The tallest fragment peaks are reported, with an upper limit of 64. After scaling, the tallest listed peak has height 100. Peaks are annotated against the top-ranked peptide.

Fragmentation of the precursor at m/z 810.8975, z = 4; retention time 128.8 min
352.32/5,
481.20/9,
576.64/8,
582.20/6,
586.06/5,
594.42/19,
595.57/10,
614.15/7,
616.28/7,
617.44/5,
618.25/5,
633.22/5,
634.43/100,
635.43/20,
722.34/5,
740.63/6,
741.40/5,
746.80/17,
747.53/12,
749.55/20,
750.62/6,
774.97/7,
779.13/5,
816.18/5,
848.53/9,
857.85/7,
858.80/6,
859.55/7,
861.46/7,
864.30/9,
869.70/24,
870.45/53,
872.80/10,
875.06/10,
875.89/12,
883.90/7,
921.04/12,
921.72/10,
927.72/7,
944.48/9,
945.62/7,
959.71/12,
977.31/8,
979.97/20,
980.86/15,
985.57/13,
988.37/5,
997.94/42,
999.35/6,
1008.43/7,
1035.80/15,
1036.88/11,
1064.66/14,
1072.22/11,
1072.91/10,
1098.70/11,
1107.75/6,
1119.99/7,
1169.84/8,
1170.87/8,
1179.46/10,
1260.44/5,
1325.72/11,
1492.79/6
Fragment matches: b(4) (481.20), b(5) (594.42), b(5)+i (595.57), y(10)^2 (614.15), y(5) (634.43), y(5)+i (635.43), y(6) (749.55), y(6)+i (750.62), y(7) (848.53), b(16)^2 (875.06), y(24)^3 (921.04), y(15)-H2O^2 (927.72), y(16)^2 (979.97), y(8) (985.57), y(26)^3 (997.94), y(18)^2 or b(19)^2 (1072.22), y(9) or b(10) (1098.70), y(19)^2 (1107.75), b(11) (1169.84), y(22)^2 (1260.44), y(12) (1492.79)
Interpretation: HLDDLKGTFAALSELHC(triox)DKLHVDPENFK - highly likely
PTMs: trioxidation on C17
Error: +1.6 ppm
Explained intensity: 46%
Cleavages seen: 13 of 27
Protein match: Hemoglobin subunit beta (HBB, P02070)
Organism: Bos taurus
Neutral mass: 3239.561 Da
Stretches of unproven order: H1-L2, G7-F9, S13-H16, C17-D18, K19-L20, P24-K28

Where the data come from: The sample was prepared from Bos taurus. Recorded for this sample: material: brain cortex; health: healthy; treatment: aged (16-24 years). The protease here was trypsin. The mass spectrometer used was LTQ Orbitrap, with CID as the fragmentation method. MS2 resolution: low (0.5 m/z tolerance).